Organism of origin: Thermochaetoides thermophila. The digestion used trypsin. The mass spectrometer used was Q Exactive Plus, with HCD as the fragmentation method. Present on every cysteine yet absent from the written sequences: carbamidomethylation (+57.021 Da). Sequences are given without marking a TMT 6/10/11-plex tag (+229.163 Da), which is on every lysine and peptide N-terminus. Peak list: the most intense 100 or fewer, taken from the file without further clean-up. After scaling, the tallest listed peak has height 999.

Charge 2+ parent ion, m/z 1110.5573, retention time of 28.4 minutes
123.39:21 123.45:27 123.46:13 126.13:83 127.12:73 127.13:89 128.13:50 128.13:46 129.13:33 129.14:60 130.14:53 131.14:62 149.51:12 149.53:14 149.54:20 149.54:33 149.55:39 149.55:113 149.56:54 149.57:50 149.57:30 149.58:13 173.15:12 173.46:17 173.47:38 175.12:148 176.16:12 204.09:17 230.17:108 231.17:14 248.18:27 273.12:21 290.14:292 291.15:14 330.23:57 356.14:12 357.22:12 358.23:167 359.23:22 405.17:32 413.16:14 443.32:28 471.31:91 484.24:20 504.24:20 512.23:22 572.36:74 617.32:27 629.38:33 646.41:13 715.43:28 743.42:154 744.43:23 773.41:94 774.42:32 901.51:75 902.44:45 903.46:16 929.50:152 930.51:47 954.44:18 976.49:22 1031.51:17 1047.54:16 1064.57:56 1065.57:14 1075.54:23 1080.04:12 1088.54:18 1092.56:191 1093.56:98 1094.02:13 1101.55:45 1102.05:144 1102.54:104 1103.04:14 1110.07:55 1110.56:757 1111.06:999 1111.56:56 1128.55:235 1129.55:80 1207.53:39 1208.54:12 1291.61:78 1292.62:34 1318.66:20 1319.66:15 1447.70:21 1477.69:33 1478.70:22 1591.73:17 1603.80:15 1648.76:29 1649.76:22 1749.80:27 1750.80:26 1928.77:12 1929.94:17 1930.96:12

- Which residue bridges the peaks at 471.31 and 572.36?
  The two peaks differ by 101.05; this matches threonine (T), residue mass 101.05.

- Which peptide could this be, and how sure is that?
  QLTGNWYPEEGVLVDDR, almost certain, 99%

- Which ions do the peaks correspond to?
  y1 175.12 | y2 290.14 | y3 405.17 | y4 504.24 | y5 617.32 | y7 773.41 | y9 1031.51 | y10 1128.55 | y11 1291.61 | y12 1477.69 | y13 1591.73 | y14 1648.76 | y15 1749.80 | b1 358.23 | b2 471.31 | b3 572.36 | b4 629.38 | b5 743.42 | b6 929.50 | b7 1092.56 | b9 1318.66 | b10 1447.70 | b12 1603.80 | y2-17 273.12 | b7-17 1075.54 | a1 330.23 | a2 443.32 | a5 715.43 | a6 901.51 | a7 1064.57 | p-18^2 1101.55 | p-17^2 1102.05 | p^2 1110.56 | internal PEE 356.14 | internal PEEG 413.16 | internal PEEGV 512.23 | tag ion 230.17 | reporter 126.13 | reporter 127.12 | reporter 127.13 | reporter 128.13 | reporter 128.13 | reporter 129.13 | reporter 129.14 | reporter 130.14 | reporter 131.14 | tag ion M+1 231.17 | y2 M+1 291.15 | b1 M+1 359.23 | b5 M+1 744.43 | y7 M+1 774.42 | b6 M+1 930.51 | a7 M+1 1065.57 | b7 M+1 1093.56 | p-17^2 M+1 1102.54 | p-17^2 M+2 1103.04 | p^2 M+1 1111.06 | p^2 M+2 1111.56 | y10 M+1 1129.55 | y11 M+1 1292.62 | b9 M+1 1319.66 | y12 M+1 1478.70 | y14 M+1 1649.76 | y15 M+1 1750.80